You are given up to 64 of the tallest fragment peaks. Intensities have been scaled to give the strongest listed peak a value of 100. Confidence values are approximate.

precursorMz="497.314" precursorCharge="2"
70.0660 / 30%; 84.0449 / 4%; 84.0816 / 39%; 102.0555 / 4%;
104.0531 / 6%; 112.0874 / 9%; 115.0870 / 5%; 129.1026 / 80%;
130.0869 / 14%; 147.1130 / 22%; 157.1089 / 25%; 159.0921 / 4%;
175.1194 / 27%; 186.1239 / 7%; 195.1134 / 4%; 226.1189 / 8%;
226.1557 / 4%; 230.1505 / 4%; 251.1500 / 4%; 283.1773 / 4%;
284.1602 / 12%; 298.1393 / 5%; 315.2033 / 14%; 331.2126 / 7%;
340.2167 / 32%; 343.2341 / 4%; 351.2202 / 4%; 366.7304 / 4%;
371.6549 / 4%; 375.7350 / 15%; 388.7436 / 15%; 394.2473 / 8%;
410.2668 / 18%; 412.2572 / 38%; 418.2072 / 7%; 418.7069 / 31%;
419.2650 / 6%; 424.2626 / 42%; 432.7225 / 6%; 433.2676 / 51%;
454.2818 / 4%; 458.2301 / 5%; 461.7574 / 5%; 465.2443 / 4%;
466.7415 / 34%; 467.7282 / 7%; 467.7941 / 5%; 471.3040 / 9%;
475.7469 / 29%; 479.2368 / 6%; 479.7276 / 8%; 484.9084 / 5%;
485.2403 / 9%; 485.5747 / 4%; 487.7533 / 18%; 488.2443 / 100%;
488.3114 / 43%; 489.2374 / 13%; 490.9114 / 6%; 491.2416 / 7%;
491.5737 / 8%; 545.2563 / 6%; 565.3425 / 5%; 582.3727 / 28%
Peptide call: RPVTKPPAK
Chance of being right: 0.99
Chemical formula: C45H80N14O11
Monoisotopic mass: 992.6131 Da
Species: Mus musculus
Neutral mass: 992.613 Da
Peak identities:
immonium P	70.0660
immonium K-NH3	84.0816
immonium R-NH3	112.0874
y1-H2O	129.1026
y1-NH3	130.0869
y1	147.1130
b5-NH3^2+	283.1773
y3	315.2033
b6-H2O^2+	331.2126
b6^2+	340.2167
b7^2+	388.7436
y4-H2O	394.2473
y4	412.2572
y8^2+	419.2650
b8^2+	424.2626
b4	454.2818
prec-H2O^2+	488.3114
b5-NH3	565.3425
b5	582.3727

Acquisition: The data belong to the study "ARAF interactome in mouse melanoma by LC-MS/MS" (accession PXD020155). Species: Mus musculus. NP40 lysis; anti-ARAF immunoprecipitation with protein-A magnetic beads; on-bead trypsin/LysC digestion; C18 StageTip desalting; nanoLC on a 50 cm C18 column; Q Exactive HF-X, data-dependent top-20 HCD, label-free. The sample: strain: NRAS-mutated mouse melanoma cells; material: cultured melanoma cells; medium: HAM F-12 with 10% fetal bovine serum; extract: anti-ARAF immunoprecipitation, on-bead tryptic digest. The digest was prepared with trypsin. Fragmentation by HCD; spectra measured on Q Exactive HF-X.